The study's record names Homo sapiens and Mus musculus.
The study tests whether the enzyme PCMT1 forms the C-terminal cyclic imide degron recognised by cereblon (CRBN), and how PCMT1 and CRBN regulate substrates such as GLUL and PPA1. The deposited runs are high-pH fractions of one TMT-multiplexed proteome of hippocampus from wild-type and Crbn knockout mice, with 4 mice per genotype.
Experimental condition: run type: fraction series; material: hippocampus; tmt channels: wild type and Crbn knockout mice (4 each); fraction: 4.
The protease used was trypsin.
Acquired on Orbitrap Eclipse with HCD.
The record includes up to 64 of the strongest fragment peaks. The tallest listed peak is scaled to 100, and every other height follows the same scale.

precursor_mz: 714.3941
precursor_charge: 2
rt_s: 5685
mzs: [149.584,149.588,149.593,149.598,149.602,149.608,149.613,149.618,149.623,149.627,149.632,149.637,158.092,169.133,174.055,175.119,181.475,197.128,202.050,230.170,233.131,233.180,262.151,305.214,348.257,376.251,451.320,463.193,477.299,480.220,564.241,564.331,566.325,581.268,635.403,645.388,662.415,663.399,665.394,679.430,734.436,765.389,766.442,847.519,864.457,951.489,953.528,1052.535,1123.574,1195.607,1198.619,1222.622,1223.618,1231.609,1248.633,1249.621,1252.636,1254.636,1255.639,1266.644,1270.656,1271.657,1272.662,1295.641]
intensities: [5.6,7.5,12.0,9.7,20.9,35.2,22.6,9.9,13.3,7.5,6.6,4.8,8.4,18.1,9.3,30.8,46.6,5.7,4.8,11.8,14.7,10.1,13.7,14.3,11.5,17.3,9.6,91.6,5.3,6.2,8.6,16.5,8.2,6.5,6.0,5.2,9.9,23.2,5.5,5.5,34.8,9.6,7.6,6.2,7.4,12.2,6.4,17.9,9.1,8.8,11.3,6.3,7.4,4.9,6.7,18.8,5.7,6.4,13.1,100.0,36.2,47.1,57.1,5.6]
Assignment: (+304.21)-ATSVALTW(+31.99)SR, 90%
Mods: a TMTpro tag on the N-terminus and dioxidation on W8
Formula: C56[13C]7H103N15[15N]2O20
Error: -0.3 ppm
Bond coverage: 9 of 9
Annotated peaks: y1-NH3 158.092; y1 175.119; y2 262.151; whole tag 305.214; a1 348.257; b1 376.251; y3-NH3 463.193; b2 477.299; y3 480.220; y4-NH3 564.241; b3 564.331; y4 581.268; a4 635.403; b4-H2O 645.388; b4 663.399; b5 734.436; y6 765.389; b6 847.519; y7 864.457; y8 951.489; y9 1052.535